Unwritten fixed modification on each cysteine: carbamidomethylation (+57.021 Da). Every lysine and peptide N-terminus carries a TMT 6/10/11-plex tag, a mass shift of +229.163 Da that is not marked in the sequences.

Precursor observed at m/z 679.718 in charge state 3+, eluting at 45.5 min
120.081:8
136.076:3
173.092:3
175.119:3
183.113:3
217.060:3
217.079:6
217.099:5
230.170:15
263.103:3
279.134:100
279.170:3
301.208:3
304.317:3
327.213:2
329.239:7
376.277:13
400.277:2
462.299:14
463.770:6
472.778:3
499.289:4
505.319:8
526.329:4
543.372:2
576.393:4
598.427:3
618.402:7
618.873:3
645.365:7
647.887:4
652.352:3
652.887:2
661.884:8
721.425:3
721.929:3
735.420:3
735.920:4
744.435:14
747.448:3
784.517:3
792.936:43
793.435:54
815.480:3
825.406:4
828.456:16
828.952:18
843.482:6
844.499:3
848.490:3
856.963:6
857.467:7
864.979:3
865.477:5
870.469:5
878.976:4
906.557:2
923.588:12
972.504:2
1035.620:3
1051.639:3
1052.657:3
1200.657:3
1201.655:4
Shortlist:
#1 AIACVVTASSTELEK: highly likely
Modified residues: only the fixed ones
Elemental formula: C82[13C]8H155N19[15N]2O29S
Monoisotopic mass: 2036.1229 Da
Intensity explained: 15%
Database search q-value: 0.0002
Neutral mass: 2036.132 Da
Peak annotations:
120.081:8 ?
136.076:3 ?
173.092:3 ?
175.119:3 ?
183.113:3 ?
217.060:3 ?
217.079:6 ?
217.099:5 ?
230.170:15 tag ion
263.103:3 ?
279.134:100 ?
279.170:3 ?
301.208:3 b1
304.317:3 ?
327.213:2 ?
329.239:7 ?
376.277:13 y1
400.277:2 ?
462.299:14 ?
463.770:6 ?
472.778:3 ?
499.289:4 ?
505.319:8 y2
526.329:4 ?
543.372:2 ?
576.393:4 ?
598.427:3 ?
618.402:7 y3
618.873:3 ?
645.365:7 b4
647.887:4 ?
652.352:3 ?
652.887:2 ?
661.884:8 ?
721.425:3 ?
721.929:3 ?
735.420:3 ?
735.920:4 ?
744.435:14 b5
747.448:3 y4
784.517:3 ?
792.936:43 ?
793.435:54 ?
815.480:3 ?
825.406:4 ?
828.456:16 ?
828.952:18 ?
843.482:6 b6
844.499:3 ?
848.490:3 y5
856.963:6 ?
857.467:7 ?
864.979:3 ?
865.477:5 ?
870.469:5 ?
878.976:4 ?
906.557:2 ?
923.588:12 ?
972.504:2 ?
1035.620:3 ?
1051.639:3 ?
1052.657:3 ?
1200.657:3 ?
1201.655:4 ?

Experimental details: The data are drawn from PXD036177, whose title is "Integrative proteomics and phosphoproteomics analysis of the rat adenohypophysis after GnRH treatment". The sample material stems from Rattus norvegicus. Cleaved with trypsin. Instrument = Q Exactive HF; fragmentation = HCD.